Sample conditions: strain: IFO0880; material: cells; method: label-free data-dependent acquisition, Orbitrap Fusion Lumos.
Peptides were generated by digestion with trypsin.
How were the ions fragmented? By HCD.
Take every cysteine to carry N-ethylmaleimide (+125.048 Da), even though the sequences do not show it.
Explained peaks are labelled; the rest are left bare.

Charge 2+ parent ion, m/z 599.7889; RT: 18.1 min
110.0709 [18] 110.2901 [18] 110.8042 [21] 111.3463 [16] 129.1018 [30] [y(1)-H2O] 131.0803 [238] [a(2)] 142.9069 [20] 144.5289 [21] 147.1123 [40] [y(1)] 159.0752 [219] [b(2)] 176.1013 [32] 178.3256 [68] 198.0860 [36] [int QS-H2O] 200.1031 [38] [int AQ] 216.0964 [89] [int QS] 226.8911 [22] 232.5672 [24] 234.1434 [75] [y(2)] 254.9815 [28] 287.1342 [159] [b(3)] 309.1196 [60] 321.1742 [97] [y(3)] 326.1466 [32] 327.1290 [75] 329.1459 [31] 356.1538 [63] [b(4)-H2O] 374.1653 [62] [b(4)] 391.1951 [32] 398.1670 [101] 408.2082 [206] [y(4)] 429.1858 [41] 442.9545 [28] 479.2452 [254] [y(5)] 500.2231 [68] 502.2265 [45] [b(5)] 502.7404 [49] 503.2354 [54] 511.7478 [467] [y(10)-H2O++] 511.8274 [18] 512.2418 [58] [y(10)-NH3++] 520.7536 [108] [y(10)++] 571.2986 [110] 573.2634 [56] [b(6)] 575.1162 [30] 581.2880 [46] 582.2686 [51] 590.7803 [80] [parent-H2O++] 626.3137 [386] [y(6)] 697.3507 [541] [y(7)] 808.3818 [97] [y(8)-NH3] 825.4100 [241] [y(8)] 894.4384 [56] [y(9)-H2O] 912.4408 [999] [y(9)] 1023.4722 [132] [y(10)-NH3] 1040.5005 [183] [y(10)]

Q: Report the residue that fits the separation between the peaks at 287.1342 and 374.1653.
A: The residue mass of serine (S) is 87.0320, which matches the gap of 87.0311.

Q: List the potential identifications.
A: SAQSQAFASSSK
Assignment confidence: very high

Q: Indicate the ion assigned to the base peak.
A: That peak, m/z 912.4408, is y(9): the last 9 residues (SQAFASSSK), charge 1+.

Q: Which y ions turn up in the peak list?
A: y1, y2, y3, y4, y5, y6, y7, y8, y9 and y10.

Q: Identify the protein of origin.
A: E3 ubiquitin-protein ligase (FGENESH: predicted gene_6.311, A0A0K3CEZ9, Rhodotorula toruloides), residues 114 to 125.